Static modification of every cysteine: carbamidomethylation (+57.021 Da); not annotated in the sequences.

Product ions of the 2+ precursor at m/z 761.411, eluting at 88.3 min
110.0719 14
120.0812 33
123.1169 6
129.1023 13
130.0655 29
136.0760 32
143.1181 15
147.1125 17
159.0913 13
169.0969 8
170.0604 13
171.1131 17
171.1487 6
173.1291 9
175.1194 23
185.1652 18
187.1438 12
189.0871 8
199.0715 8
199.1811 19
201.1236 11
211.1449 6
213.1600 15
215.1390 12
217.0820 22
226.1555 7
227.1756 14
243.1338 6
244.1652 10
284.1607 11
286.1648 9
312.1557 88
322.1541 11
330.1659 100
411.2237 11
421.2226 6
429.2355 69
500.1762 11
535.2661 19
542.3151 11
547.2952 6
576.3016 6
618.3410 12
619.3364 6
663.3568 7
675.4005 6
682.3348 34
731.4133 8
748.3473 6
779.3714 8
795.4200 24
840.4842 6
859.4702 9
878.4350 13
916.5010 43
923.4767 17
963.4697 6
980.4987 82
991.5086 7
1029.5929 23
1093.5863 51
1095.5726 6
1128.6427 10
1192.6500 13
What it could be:
* DTIVLGQIFNVM[Oxidation]R (almost certain, 99%)
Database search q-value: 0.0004 | Protein match: Cytochrome P450 (WBGene00091776, A0A2A6CPK6) | Species: Pristionchus pacificus | Order taken from the database: D1-T2
Peaks accounted for: 175.1194 -> y_1+, 322.1541 -> y_2+, 421.2226 -> y_3+, 535.2661 -> y_4+, 682.3348 -> y_5+, 795.4200 -> y_6+, 923.4767 -> y_7+, 980.4987 -> y_8+, 1093.5863 -> y_9+, 547.2952 -> y_9++, 1192.6500 -> y_10+, 217.0820 -> b_2+, 330.1659 -> b_3+, 429.2355 -> b_4+, 542.3151 -> b_5+, 840.4842 -> b_8+, 916.5010 -> y_8-CH4SO+, 963.4697 -> y_8-NH3+, 199.0715 -> b_2-H2O+, 312.1557 -> b_3-H2O+, 411.2237 -> b_4-H2O+, 189.0871 -> a_2+, 143.1181 -> internal LG-CO, 171.1131 -> internal LG, 185.1652 -> internal IV-CO, 187.1438 -> internal TI-CO, 213.1600 -> internal IV, 215.1390 -> internal TI, 120.0812 -> immonium F

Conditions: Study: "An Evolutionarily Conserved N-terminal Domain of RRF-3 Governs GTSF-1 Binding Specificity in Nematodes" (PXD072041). Organisms in this study: Caenorhabditis briggsae and Pristionchus pacificus. Conditions of this sample: material: whole animals (gravid adults); genotype: wild type; treatment: IgG control (rabbit IgG); time: adult; extract: immunoprecipitation. The digestion used trypsin. Mass spectrometer: Q Exactive Plus. Fragmentation method: HCD.